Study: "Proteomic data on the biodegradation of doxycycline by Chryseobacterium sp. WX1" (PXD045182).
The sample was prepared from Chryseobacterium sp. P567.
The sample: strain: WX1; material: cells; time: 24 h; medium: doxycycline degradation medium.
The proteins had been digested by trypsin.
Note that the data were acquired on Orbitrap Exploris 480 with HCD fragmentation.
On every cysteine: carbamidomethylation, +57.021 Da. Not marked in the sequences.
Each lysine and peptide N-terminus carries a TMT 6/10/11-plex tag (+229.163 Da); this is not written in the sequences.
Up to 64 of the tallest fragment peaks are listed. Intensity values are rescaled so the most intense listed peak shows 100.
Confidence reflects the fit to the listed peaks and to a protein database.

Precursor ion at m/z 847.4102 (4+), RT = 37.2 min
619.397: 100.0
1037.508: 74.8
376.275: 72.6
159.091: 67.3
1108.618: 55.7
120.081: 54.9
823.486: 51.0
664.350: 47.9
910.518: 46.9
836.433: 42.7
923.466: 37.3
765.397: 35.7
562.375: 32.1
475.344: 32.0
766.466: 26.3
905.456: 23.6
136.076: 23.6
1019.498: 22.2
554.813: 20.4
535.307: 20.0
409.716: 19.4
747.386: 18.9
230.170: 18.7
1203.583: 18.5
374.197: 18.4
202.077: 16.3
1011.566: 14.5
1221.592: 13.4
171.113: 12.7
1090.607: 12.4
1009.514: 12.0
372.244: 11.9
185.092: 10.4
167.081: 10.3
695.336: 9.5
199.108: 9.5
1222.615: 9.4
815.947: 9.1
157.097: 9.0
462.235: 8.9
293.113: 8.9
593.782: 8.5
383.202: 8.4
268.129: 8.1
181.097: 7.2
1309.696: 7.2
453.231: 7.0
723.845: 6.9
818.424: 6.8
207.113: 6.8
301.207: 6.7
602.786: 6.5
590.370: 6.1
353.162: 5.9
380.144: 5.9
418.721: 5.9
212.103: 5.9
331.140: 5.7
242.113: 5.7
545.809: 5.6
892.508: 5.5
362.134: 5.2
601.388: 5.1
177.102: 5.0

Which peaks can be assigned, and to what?
ion	m/z
y1 +K	376.275
y2 +V	475.344
y3 +S	562.375
y4 +G	619.397
y5 +F	766.466
y6 +G	823.486
y7 +S	910.518
y8 +T	1011.566
y9 +P	1108.618
y9++	554.813
y11 +SN	1309.696
b1 +A	301.207
b2 +A	372.244
b3 +Y	535.307
b4 +E	664.350
b5 +T	765.397
b6 +A	836.433
b7 +S	923.466
b8 +N	1037.508
b10 +PS	1221.592
y4-H2O	601.388
y7-H2O	892.508
y9-H2O	1090.607
y9-H2O++	545.809
b5-H2O	747.386
b6-H2O	818.424
b7-H2O	905.456
b8-H2O	1019.498
b10-H2O	1203.583
a8	1009.514
internal-PS-CO	157.097
internal-PS-H2O	167.081
internal-PT-CO	171.113
internal-PT-H2O	181.097
internal-PS	185.092
internal-PT	199.108
internal-NP	212.103
internal-YE	293.113
internal-SWG	331.140
internal-SYE-H2O	362.134
internal-SYE	380.144
Imm-F	120.081
Imm-Y	136.076
Imm-W	159.091
tag ion	230.170

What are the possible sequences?
AAYETASNPSWGSYESFSNPTSGFGSVK, almost certain

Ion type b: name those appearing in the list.
b1, b2, b3, b4, b5, b6, b7, b8 and b10.

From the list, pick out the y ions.
y1, y2, y3, y4, y5, y6, y7, y8, y9 and y11.